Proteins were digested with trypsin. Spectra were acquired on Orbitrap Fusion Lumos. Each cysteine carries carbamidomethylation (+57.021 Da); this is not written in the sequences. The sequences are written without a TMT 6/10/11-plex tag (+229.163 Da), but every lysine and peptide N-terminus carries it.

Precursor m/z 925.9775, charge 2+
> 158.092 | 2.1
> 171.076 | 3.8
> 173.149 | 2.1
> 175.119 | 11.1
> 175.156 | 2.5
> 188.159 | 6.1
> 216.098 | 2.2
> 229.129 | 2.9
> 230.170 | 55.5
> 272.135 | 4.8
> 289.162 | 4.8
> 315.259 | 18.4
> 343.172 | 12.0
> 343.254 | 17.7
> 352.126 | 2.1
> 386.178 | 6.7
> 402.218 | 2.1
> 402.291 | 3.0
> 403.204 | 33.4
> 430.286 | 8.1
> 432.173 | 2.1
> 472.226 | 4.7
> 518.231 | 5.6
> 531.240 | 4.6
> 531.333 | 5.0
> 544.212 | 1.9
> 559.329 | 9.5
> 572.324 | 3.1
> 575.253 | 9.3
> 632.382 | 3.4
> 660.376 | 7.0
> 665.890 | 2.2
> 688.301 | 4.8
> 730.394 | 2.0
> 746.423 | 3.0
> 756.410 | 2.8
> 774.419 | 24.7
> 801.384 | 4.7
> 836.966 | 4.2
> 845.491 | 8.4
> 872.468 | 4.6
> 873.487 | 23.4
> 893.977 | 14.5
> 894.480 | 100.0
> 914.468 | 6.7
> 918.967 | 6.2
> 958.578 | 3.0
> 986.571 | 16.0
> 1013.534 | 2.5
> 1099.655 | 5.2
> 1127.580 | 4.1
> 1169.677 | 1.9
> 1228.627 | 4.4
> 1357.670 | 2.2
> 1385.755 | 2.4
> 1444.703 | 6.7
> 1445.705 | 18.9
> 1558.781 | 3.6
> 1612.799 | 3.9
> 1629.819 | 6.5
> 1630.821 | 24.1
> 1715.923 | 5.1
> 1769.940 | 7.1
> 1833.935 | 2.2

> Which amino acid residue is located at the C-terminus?
Residue: arginine (R).

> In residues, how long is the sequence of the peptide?
14 residues long.

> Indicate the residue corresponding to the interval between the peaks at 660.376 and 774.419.
For a gap of 114.043, the match is asparagine (N), with residue mass 114.043.

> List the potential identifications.
ISETNVILSM[+15.9949]DNNR (confidence 99%)

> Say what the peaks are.
175.12 → y1
289.16 → y2
403.20 → y3
518.23 → y4
343.25 → b1
430.29 → b2
559.33 → b3
660.38 → b4
774.42 → b5
873.49 → b6
986.57 → b7
1099.66 → b8
158.09 → y1-NH3
272.14 → y2-NH3
386.18 → y3-NH3
688.30 → y6-CH4SO
801.38 → y7-CH4SO
914.47 → y8-CH4SO
1013.53 → y9-CH4SO
1127.58 → y10-CH4SO
1228.63 → y11-CH4SO
1357.67 → y12-CH4SO
1444.70 → y13-CH4SO
756.41 → b5-H2O
315.26 → a1
402.29 → a2
531.33 → a3
632.38 → a4
746.42 → a5
845.49 → a6
958.58 → a7
893.98 → p-CH4SO^2+
432.17 → int. SETN
230.17 → tag ion